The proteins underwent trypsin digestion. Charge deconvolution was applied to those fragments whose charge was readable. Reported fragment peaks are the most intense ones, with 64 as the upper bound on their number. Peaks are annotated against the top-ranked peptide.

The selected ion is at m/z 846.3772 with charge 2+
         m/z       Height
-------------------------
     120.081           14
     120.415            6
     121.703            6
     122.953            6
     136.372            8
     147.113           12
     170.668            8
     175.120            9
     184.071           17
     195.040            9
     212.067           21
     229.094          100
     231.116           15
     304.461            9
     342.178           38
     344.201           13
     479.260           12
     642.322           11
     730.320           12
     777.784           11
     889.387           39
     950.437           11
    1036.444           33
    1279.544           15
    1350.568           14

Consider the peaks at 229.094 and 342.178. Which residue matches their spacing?
gap=113.084; residue=leucine or isoleucine (L/I); residue mass=113.084

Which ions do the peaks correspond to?
147.113 -> y_1 +K; 479.260 -> y_4 +ANF; 642.322 -> y_5 +Y; 889.387 -> y_7 +SC[Carbamidomethyl]; 1036.444 -> y_8 +F; 1279.544 -> y_10 +NE; 1350.568 -> y_11 +A; 229.094 -> b_2 +NN; 342.178 -> b_3 +L; 212.067 -> b_2-NH3; 120.081 -> Imm-F

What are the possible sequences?
NNLANEFSC[Carbamidomethyl]YANFK - almost certain

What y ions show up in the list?
y1, y4, y5, y7, y8, y10 and y11.

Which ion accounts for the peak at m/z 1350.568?
m/z 1350.568 = y_11; the last 11 residues (ANEFSCYANFK), charge 1+.

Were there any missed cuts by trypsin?
Missed sites: 0.

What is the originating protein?
Protein-lysine N-methyltransferase LOC113504911 (LOC113504911, A0A7E5WR27, Trichoplusia ni), residues 196 to 209.